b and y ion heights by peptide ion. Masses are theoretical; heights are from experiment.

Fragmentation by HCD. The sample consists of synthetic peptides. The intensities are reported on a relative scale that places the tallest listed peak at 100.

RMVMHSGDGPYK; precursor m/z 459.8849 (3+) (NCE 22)
147.1128 35 y(1)
310.1761 8 y(2)
328.1620 88 b(5)^2
362.1690 5 y(7)^2
371.6780 45 b(6)^2
387.2173 18 b(3)
400.1887 5 b(7)^2
407.2289 5 y(3)
430.6985 23 y(8)^2
457.7022 90 b(8)^2
464.2504 53 y(4)
486.2129 40 b(9)^2
496.2187 4 y(9)^2
518.2578 80 b(4)
534.7393 24 b(10)^2
611.2732 4 y(11)^2
616.2710 49 b(11)^2
636.2988 40 y(6)
655.3167 8 b(5)
723.3308 100 y(7)
860.3897 9 y(8)

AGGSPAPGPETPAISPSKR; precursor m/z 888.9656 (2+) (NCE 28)
175.1190 5 y(1)
273.1194 4 b(4)
370.1721 6 b(5)
441.2092 22 b(6)
487.2987 7 y(4)
538.2620 1 b(7)
574.3307 18 y(5)
591.8275 4 y(11)^2
595.2834 4 b(8)
668.8646 100 y(13)^2
687.4148 2 y(6)
752.9095 47 y(15)^2
796.4255 4 y(16)^2
821.3788 4 b(10)
824.9363 4 y(17)^2
855.5047 16 y(8)
922.4265 7 b(11)
956.5524 11 y(9)
1090.5164 1 b(13)
1182.6477 9 y(11)
1203.6005 6 b(14)
1239.6692 7 y(12)
1336.7219 40 y(13)
1387.6852 2 b(16)
1407.7590 4 y(14)

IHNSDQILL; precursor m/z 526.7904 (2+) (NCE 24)
132.1019 8 y(1)
245.1860 26 y(2)
251.1503 1 b(2)
348.1590 8 b(6)^2
358.2700 1 y(3)
404.7010 22 b(7)^2
461.2431 14 b(8)^2
567.2521 2 b(5)
695.3107 34 b(6)
808.3948 100 b(7)
921.4789 18 b(8)

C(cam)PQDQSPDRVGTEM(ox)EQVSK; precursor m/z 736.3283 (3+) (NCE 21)
234.1448 32 y(2)
258.0907 25 b(2)
386.1493 41 b(3)
501.1762 41 b(4)
592.2617 32 b(10)^2
620.7724 26 b(11)^2
629.2348 29 b(5)
746.3590 79 y(13)^2
789.8751 100 y(14)^2
853.9044 64 y(15)^2
911.4178 62 y(16)^2
975.4471 66 y(17)^2

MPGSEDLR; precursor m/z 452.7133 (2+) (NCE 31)
175.1190 8 y(1)
229.1005 2 b(2)
286.1220 2 b(3)
288.2030 21 y(2)
387.1931 100 y(7)^2
403.2299 4 y(3)
532.2725 4 y(4)
619.3046 13 y(5)
676.3260 54 y(6)
773.3788 55 y(7)

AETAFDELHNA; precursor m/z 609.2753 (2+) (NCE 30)
201.0870 96 b(2)
204.0979 7 y(2)
302.1347 42 b(3)
341.1568 56 y(3)
373.1718 8 b(4)
423.1931 13 y(7)^2
454.2408 17 y(4)
509.2354 5 y(9)^2
520.2402 3 b(5)
564.7515 3 b(10)^2
583.2834 19 y(5)
698.3104 55 y(6)
845.3788 100 y(7)
916.4159 49 y(8)
1017.4636 57 y(9)

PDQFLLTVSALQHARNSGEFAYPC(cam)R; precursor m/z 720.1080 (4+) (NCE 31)
175.1190 13 y(1)
213.0870 43 b(2)
216.6048 5 y(3)^2
298.1365 5 y(4)^2
335.1496 2 y(2)
341.1456 68 b(3)
432.2024 51 y(3)
488.2140 33 b(4)
522.2407 6 y(13)^3
595.2657 30 y(4)
601.2980 36 b(5)
602.6215 3 y(15)^3
626.3005 8 y(16)^3
655.3112 20 y(17)^3
666.3028 28 y(5)
678.8093 10 y(11)^2
688.3340 20 y(18)^3
689.0202 19 b(19)^3
714.3279 40 y(12)^2
722.0166 29 y(19)^3
738.0430 7 b(20)^3
759.7113 33 y(20)^3
761.7220 7 b(21)^3
782.8573 73 y(13)^2
797.4060 30 y(21)^3
813.3712 17 y(6)
815.4298 13 b(7)
846.4288 15 y(22)^3
846.8866 54 y(14)^2
889.1150 4 y(23)^3
896.4786 7 b(16)^2
903.4286 41 y(15)^2
927.4573 10 y(24)^3
938.9472 31 y(16)^2
942.4138 5 y(7)
982.4632 100 y(17)^2
999.4353 5 y(8)
1031.9974 41 y(18)^2
1082.5212 58 y(19)^2
1139.0632 28 y(20)^2
1195.6053 14 y(21)^2
1269.1395 5 y(22)^2

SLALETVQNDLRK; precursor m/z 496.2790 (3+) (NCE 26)
147.1128 4 y(1)
201.1234 34 b(2)
272.1605 10 b(3)
303.2139 2 y(2)
416.2980 3 y(3)
436.7511 2 y(7)^2
487.2749 15 y(8)^2
514.2871 1 b(5)
551.7962 23 y(9)^2
608.3383 30 y(10)^2
643.8568 100 y(11)^2
645.3679 9 y(5)
700.3988 3 y(12)^2
773.4265 9 y(6)
872.4948 5 y(7)
973.5425 6 y(8)
1102.5851 3 y(9)

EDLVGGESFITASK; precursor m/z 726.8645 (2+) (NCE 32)
147.1128 3 y(1)
234.1448 8 y(2)
245.0768 65 b(2)
305.1819 8 y(3)
358.1609 40 b(3)
406.2296 27 y(4)
457.2293 2 b(4)
519.3137 9 y(5)
548.2877 1 y(11)^2
662.3432 1 y(13)^2
666.3821 5 y(6)
700.3148 1 b(7)
753.4141 12 y(7)
882.4567 4 y(8)
939.4782 16 y(9)
996.4996 100 y(10)
1095.5681 25 y(11)
1208.6521 3 y(12)

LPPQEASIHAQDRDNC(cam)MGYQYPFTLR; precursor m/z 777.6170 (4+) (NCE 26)
175.1190 9 y(1)
211.1441 39 b(2)
288.2030 2 y(2)
317.1896 17 y(5)^2
389.2507 3 y(3)
398.7213 4 y(6)^2
536.3191 5 y(4)
633.3719 60 y(5)
796.4352 22 y(6)
848.3900 2 y(21)^3
891.4042 6 y(22)^3
910.9140 4 y(14)^2
924.4938 12 y(7)
934.0904 7 y(23)^3
966.4413 100 y(24)^3
1010.9518 5 b(18)^2
1032.4568 7 y(16)^2
1067.9753 13 y(17)^2
1087.5571 3 y(8)
1136.5048 13 y(18)^2
1144.5786 6 y(9)
1156.5128 3 b(20)^2
1193.0468 4 y(19)^2
1236.5627 9 y(20)^2
1238.0444 3 b(21)^2
1272.0813 5 y(21)^2
1336.6027 6 y(22)^2

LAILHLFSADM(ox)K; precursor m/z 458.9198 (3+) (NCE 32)
147.1128 69 y(1)
185.1284 96 b(2)
294.1482 100 y(2)
482.7315 91 y(8)^2
539.2735 33 y(9)^2
548.3555 29 b(5)
567.2443 29 y(5)
631.3341 54 y(11)^2
714.3127 58 y(6)
827.3968 72 y(7)

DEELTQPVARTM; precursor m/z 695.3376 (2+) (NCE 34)
150.0583 2 y(1)
245.0768 46 b(2)
251.1060 3 y(2)
337.6863 2 y(6)^2
374.1194 51 b(3)
407.2071 6 y(3)
478.2442 10 y(4)
487.2035 8 b(4)
577.3126 3 y(5)
588.2512 5 b(5)
674.3654 100 y(6)
716.3098 1 b(6)
802.4240 23 y(7)
903.4717 39 y(8)
1016.5557 11 y(9)
1139.5691 1 b(10)
1145.5983 4 y(10)

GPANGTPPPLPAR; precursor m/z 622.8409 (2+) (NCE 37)
155.0815 16 b(2)
175.1190 5 y(1)
226.1186 8 b(3)
246.1561 1 y(2)
325.7029 10 y(6)^2
340.1616 6 b(4)
343.2088 10 y(3)
374.2292 8 y(7)^2
397.1830 1 b(5)
456.2929 1 y(4)
498.2307 1 b(6)
553.3456 13 y(5)
595.2834 1 b(7)
650.3984 22 y(6)
747.4512 100 y(7)
848.4988 6 y(8)
905.5203 11 y(9)
1019.5632 7 y(10)
1090.6003 5 y(11)

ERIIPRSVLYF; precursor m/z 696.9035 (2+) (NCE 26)
166.0863 15 y(1)
286.1510 9 b(2)
329.1496 11 y(2)
383.2401 6 b(6)^2
426.7561 4 b(7)^2
476.2903 3 b(8)^2
512.3191 6 b(4)
532.8324 8 b(9)^2
614.3641 24 b(10)^2
632.3823 100 y(10)^2
881.4880 11 y(7)
1107.6561 16 y(9)